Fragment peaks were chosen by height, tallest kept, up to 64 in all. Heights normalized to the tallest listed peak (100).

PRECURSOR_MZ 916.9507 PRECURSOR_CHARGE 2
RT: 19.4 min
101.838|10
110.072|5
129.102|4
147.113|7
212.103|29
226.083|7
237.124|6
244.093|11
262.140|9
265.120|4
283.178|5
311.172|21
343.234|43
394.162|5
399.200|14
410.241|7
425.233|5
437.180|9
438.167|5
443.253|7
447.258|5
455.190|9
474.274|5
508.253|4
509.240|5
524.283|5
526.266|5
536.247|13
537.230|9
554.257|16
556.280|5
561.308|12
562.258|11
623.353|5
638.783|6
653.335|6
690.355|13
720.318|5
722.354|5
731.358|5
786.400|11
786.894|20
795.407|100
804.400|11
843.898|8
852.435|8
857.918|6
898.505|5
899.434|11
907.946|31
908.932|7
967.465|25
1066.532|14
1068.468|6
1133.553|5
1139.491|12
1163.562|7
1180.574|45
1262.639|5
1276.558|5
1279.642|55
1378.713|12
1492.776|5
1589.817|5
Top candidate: ENPNVVNVYNKYHDK (0.99)
PTMs: none; Theoretical neutral mass: 1831.8853 Da; Precursor error: +0.8 ppm; Intensity explained: 70%; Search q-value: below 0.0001; Source protein: Alkyl hydroperoxide reductase/ Thiol specific antioxidant/ Mal allergen (Celly_2819, F0RBI6); Species: Cellulophaga lytica; Observed mass: 1831.887 Da
Matched peaks:
101.838|10 "none"
110.072|5 "imm H"
129.102|4 "y(1)-18"
147.113|7 "y(1)"
212.103|29 "int. NP"
226.083|7 "b(2)-18"
237.124|6 "none"
244.093|11 "b(2)"
262.140|9 "y(2)"
265.120|4 "none"
283.178|5 "none"
311.172|21 "int. PNV"
343.234|43 "none"
394.162|5 "none"
399.200|14 "y(3)"
410.241|7 "int. PNVV"
425.233|5 "none"
437.180|9 "b(4)-18"
438.167|5 "b(4)-17"
443.253|7 "none"
447.258|5 "none"
455.190|9 "b(4)"
474.274|5 "none"
508.253|4 "none"
509.240|5 "none"
524.283|5 "int. PNVVN"
526.266|5 "a(5)"
536.247|13 "b(5)-18"
537.230|9 "b(5)-17"
554.257|16 "b(5)"
556.280|5 "none"
561.308|12 "none"
562.258|11 "y(4)"
623.353|5 "int. PNVVNV"
638.783|6 "none"
653.335|6 "none"
690.355|13 "y(5)"
720.318|5 "none"
722.354|5 "none"
731.358|5 "none"
786.400|11 "none"
786.894|20 "y(13)-17^2"
795.407|100 "y(13)^2"
804.400|11 "y(6)"
843.898|8 "b(14)^2"
852.435|8 "y(14)^2"
857.918|6 "none"
898.505|5 "none"
899.434|11 "none"
907.946|31 "p-18^2"
908.932|7 "none"
967.465|25 "y(7)"
1066.532|14 "y(8)"
1068.468|6 "none"
1133.553|5 "none"
1139.491|12 "none"
1163.562|7 "none"
1180.574|45 "y(9)"
1262.639|5 "none"
1276.558|5 "none"
1279.642|55 "y(10)"
1378.713|12 "y(11)"
1492.776|5 "none"
1589.817|5 "y(13)"

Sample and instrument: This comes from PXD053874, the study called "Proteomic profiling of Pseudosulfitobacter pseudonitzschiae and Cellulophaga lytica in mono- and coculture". Species listed for the study: Cellulophaga lytica and Pseudosulfitobacter pseudonitzschiae. The study examines how coculture on agar affects the proteomes of the marine bacteria Pseudosulfitobacter pseudonitzschiae SW and Cellulophaga lytica PlyA2, which interact through microbial hitchhiking. Monocultures of each strain and cocultures were grown on rich marine agar, with four biological replicate plates per condition, and analysed by label-free shotgun proteomics. Cells harvested from RMAR agar plates, lysed in SDS/DTT buffer by sonication, digested using protein aggregation capture on microparticles; nano-LC (nLC1000) Orbitrap Exploris 480 data-dependent MS/MS, label-free quantification with MaxQuant. Experimental condition: material: cells from agar colonies; medium: RMAR agar (1.2% agar). Peptides were generated by digestion with trypsin. MS2 spectra: HCD, acquired on Orbitrap Exploris 480.